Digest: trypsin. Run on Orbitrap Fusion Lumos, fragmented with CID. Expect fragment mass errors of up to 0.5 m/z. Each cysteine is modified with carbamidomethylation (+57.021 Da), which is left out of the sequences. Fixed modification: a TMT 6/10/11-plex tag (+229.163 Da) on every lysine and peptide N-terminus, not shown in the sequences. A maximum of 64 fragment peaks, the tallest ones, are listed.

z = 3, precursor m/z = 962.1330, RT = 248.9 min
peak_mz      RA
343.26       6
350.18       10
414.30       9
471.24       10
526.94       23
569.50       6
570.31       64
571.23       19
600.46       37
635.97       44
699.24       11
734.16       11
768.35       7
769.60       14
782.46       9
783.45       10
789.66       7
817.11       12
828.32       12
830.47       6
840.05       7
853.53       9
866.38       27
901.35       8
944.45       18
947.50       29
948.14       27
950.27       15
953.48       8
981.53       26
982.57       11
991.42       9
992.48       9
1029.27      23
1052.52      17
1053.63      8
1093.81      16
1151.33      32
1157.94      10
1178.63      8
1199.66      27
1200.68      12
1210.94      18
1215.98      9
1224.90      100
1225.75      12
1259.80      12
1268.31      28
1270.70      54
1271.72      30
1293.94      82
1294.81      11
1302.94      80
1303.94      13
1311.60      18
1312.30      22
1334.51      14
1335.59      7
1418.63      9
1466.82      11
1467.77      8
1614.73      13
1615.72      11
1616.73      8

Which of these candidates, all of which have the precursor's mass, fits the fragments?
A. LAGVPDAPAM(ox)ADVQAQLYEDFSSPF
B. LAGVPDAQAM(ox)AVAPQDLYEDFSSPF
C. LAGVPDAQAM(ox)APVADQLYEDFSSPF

Best fit: C
Matched b and y ions stand at 12 for A, 15 for B and 17 for C.

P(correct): 0.99
Annotation:
ion	m/z
y3+	350.18
y6+	699.24
y7+	828.32
y8+	991.42
y12+	1418.63
y14+	1614.73
b1+	343.26
b2+	414.30
b3+	471.24
b4+	570.31
b6+	782.46
b7+	853.53
b8+	981.53
b9+	1052.52
b9++	526.94
b10+	1199.66
b10++	600.46
b11+	1270.70
b11++	635.97
b13+	1466.82
b13++	734.16
b14++	769.60
b17++	947.50
b18++	1029.27
b19++	1093.81
b20++	1151.33
b21++	1224.90
b22++	1268.31
b23++	1311.60
b23-H2O++	1302.94
a8+	953.48
b4+ isotope	571.23
b8+ isotope	982.57
b9+ isotope	1053.63
b10+ isotope	1200.68
b11+ isotope	1271.72
b13+ isotope	1467.77
y14+ isotope	1615.72